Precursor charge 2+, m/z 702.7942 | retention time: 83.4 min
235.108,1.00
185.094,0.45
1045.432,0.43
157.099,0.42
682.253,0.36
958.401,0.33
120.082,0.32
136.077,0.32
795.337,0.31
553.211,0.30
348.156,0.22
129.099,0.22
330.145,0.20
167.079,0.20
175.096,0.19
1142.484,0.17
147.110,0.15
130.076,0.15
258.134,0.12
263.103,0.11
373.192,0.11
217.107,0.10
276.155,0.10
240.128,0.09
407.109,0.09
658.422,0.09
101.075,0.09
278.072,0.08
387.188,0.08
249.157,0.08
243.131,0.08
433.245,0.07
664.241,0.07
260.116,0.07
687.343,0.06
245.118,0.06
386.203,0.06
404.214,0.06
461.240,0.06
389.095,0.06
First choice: DFPSYIEC(mmts)QEK, almost certain, 99%
PTMs: methylthio (MMTS) blocking on C8; Theoretical neutral mass: 1403.5737 Da; Mass error: +0.1 ppm; Explained intensity: 63%; Backbone bonds with an ion: 9 of 10; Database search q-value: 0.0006; Observed mass: 1403.574 Da; Residues whose order the peaks leave open: D1-F2
Explained peaks: 120.08 [imm F]; 136.08 [imm Y]; 147.11 [y1]; 235.11 [a2]; 243.13 [IE internal]; 263.10 [b2]; 276.16 [y2]; 330.15 [PSY-H2O internal]; 348.16 [PSY internal]; 386.20 [y3-H2O]; 387.19 [y3-NH3]; 404.21 [y3]; 461.24 [PSYI internal]; 553.21 [y4]; 664.24 [y5-H2O]; 682.25 [y5]; 795.34 [y6]; 958.40 [y7]; 1045.43 [y8]; 1142.48 [y9]

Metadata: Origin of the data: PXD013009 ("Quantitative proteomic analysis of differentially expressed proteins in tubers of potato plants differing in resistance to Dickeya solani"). The sample originates from Solanum tuberosum. Experimental condition: material: tuber tissue. Proteolysis was carried out with trypsin. Instrument | Q Exactive.